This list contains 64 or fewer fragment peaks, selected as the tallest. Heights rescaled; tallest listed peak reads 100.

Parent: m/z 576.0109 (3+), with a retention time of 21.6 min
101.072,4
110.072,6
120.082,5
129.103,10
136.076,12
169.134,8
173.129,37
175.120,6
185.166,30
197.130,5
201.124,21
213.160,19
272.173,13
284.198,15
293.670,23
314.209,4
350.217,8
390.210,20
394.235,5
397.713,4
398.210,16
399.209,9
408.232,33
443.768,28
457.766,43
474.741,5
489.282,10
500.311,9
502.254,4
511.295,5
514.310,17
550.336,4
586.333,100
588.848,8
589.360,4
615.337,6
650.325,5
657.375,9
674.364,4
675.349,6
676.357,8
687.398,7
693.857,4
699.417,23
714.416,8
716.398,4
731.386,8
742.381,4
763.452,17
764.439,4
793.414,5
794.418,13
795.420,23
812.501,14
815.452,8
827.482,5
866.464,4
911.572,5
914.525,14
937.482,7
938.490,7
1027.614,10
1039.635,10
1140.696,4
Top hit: SILVHHQVILPVTGGR (prob. 99%)
Calculated mass: 1725.0050 Da
Precursor error: +3.4 ppm
Share of listed intensity explained: 67%
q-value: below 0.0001
Protein: Secondary thiamine-phosphate synthase enzyme (SAMN02745219_00240, A0A1M6AQN3)
Position in protein: 93-108
Measured neutral mass: 1725.011 Da
Order taken from the database: S1-I2, T13-G15
Peak annotations:
586.33	y6
457.77	b8++
173.13	a2
408.23	b7++
185.17	internal LV-CO
699.42	y7
293.67	y6++
201.12	b2
390.21	y4
213.16	internal LV
763.45	y14++
514.31	b9++
914.53	b8
812.50	y8
1027.61	b9
489.28	y5
1039.64	y10
657.38	y12++
815.45	b7
350.22	y7++
169.13	internal PV-CO
588.85	y11++
687.40	b6
110.07	immonium H
175.12	y1
911.57	y9
197.13	internal PV
1140.70	b10
502.25	internal VHHQ
550.34	b5
101.07	immonium Q
314.21	b3

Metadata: Species: Desulfofundulus sp. TPOSR. The sample: strain: TPOSR (DSM 110707); genome: GCF_011393055.1; material: cells; treatment: lactate (20 mM) as electron donor; time: mid-exponential phase. The sample was digested using trypsin. Fragmentation: HCD; instrument: Orbitrap Exploris 480.